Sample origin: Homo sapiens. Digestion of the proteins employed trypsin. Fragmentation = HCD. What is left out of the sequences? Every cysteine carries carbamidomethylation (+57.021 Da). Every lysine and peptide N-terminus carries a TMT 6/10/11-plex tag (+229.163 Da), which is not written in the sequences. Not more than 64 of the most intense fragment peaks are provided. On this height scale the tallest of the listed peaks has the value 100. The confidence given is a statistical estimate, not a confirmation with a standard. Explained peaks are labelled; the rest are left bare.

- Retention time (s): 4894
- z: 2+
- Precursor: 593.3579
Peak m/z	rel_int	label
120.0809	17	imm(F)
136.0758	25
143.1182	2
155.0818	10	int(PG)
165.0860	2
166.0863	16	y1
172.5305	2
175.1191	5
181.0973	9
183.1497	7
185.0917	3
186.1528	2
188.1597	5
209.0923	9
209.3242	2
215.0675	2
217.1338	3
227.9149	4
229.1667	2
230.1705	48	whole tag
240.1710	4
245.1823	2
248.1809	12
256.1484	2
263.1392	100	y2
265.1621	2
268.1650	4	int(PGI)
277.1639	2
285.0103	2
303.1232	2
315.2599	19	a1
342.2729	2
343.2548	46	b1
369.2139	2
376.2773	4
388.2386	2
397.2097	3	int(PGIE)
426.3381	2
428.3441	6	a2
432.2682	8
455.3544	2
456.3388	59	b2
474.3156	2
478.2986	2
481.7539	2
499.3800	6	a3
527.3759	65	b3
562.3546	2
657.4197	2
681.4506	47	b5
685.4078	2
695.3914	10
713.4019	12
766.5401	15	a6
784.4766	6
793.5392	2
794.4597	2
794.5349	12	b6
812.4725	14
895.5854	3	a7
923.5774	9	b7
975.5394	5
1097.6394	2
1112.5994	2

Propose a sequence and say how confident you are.
#1 ILAPGIEPF (very strong, 99%)

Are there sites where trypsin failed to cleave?
Count: 0.